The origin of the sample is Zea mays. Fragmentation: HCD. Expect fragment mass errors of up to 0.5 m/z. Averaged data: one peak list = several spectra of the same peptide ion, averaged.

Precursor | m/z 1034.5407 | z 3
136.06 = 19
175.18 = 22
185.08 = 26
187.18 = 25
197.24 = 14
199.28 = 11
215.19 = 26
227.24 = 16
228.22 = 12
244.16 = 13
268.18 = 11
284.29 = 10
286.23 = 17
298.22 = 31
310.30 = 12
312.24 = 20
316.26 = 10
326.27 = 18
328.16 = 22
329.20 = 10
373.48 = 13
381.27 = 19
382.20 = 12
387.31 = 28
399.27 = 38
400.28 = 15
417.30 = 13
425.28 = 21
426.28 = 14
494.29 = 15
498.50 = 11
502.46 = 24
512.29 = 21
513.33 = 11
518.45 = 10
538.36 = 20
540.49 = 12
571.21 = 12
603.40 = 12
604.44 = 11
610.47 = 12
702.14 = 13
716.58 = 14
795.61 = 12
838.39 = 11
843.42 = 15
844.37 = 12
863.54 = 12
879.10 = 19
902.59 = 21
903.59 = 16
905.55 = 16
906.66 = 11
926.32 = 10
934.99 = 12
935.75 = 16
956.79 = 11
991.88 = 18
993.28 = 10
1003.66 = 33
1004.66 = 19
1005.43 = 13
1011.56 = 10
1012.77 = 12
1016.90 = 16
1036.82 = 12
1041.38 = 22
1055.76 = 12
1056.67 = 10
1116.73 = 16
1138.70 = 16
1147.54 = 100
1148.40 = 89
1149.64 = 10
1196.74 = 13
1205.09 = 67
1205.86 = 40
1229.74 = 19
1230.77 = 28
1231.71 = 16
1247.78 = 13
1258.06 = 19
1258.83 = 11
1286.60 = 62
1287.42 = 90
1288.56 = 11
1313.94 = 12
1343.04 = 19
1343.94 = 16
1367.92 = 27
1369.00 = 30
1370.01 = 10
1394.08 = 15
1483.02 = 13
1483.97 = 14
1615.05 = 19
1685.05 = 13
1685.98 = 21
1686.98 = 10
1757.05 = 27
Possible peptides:
- LTTTLYDPDVLLAAMDHN[Deamidated]LTSVLTDLVR (0.99)
PTMs: deamidation on N18 | Theoretical neutral mass: 3100.6002 Da | Share of listed intensity explained: 41%
Peak assignments: y_21^2+ 1147.54, y_22^2+ 1205.09, y_23^2+ 1286.60, b_4-H2O 399.27, y_9 1003.66, b_3-H2O 298.22, y_12 1369.00, y_3 387.31, y_16 1757.05, b_2 215.19, a_2 187.18, y_4 or y_9^2+ 502.46, y_1 175.18, y_8 902.59, y_15 1685.98, y_16^2+ 879.10, y_9 M+1 1004.66, immonium Y 136.06, y_17^2+ 935.75, y_10 1116.73, b_8 905.55, y_15^2+ 843.42, y_25^2+ 1394.08, b_2-H2O 197.24, y_6 716.58, y_13 1483.97, b_4 417.30, y_5 603.40, b_8 M+1 906.66, y_15 M+1 1686.98, y_12 M+1 1370.01, b_3 316.26